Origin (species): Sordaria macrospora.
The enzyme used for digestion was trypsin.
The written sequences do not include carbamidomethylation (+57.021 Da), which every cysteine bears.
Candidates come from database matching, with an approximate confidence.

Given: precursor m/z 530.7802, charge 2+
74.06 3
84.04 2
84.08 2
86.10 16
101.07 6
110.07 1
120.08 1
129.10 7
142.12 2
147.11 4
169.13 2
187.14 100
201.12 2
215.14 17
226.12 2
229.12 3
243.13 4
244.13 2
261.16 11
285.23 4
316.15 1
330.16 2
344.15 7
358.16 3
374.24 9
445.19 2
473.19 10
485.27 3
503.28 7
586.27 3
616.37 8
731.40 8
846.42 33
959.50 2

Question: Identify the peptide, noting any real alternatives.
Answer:
1) TLDDIELNK - high, 99%

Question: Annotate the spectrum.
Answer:
84.04 immonium E-H2O
84.08 immonium K-NH3
86.10 immonium L/I
129.10 y1-H2O+
147.11 y1+
187.14 a2+
201.12 int(LD-CO)
215.14 b2+
229.12 int(LD)
243.13 int(IE)
244.13 y2-NH3+
261.16 y2+
330.16 b3+
344.15 int(LDD)
358.16 int(DIE)
374.24 y3+
445.19 b4+
473.19 int(DDIE)
485.27 y4-H2O+
503.28 y4+
616.37 y5+
731.40 y6+
846.42 y7+
959.50 y8+

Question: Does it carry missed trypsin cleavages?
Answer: There are none.

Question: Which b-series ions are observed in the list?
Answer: b2, b3 and b4.

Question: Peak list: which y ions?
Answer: y1, y2, y3, y4, y5, y6, y7 and y8.